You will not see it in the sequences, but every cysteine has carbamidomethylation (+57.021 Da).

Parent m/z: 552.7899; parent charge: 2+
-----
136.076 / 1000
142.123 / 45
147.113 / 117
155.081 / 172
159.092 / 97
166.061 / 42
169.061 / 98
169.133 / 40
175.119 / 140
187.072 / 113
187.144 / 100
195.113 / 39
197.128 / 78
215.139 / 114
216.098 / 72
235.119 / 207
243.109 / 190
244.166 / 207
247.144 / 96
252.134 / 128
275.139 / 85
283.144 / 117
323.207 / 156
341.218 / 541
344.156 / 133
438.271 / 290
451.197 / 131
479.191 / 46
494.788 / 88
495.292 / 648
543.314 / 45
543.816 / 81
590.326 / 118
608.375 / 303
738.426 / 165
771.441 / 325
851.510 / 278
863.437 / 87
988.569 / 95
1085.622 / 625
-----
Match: EGFYLGPPPK
Reliability: 0.99
Alternatives: -
Modifications: none
Chemical formula: C54H77N11O14
Error: +0.1 ppm
Share of listed intensity explained: 56%
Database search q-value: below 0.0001
From protein: Tripeptidyl-peptidase 2 (KK1_007482, A0A151U676)
Position in protein: 991-1000
Organism: Cajanus cajan
Fragment ions:
-----
136.076 / 1000 <Imm-Y>
142.123 / 45 <?>
147.113 / 117 <y1+>
155.081 / 172 <int. GP>
159.092 / 97 <?>
166.061 / 42 <?>
169.061 / 98 <b2-H2O+>
169.133 / 40 <?>
175.119 / 140 <?>
187.072 / 113 <b2+>
187.144 / 100 <?>
195.113 / 39 <int. PP>
197.128 / 78 <?>
215.139 / 114 <?>
216.098 / 72 <?>
235.119 / 207 <?>
243.109 / 190 <?>
244.166 / 207 <y2+>
247.144 / 96 <?>
252.134 / 128 <int. GPP>
275.139 / 85 <?>
283.144 / 117 <?>
323.207 / 156 <y3-H2O+>
341.218 / 541 <y3+>
344.156 / 133 <?>
438.271 / 290 <y4+>
451.197 / 131 <?>
479.191 / 46 <b4-H2O+>
494.788 / 88 <?>
495.292 / 648 <y5+>
543.314 / 45 <?>
543.816 / 81 <?>
590.326 / 118 <?>
608.375 / 303 <y6+>
738.426 / 165 <?>
771.441 / 325 <y7+>
851.510 / 278 <?>
863.437 / 87 <?>
988.569 / 95 <?>
1085.622 / 625 <?>
-----

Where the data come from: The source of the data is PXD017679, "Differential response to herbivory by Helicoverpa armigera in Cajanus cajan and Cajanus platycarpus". This one is from Cajanus cajan. Protein digestion was performed with trypsin. The measurements were made on Q Exactive HF.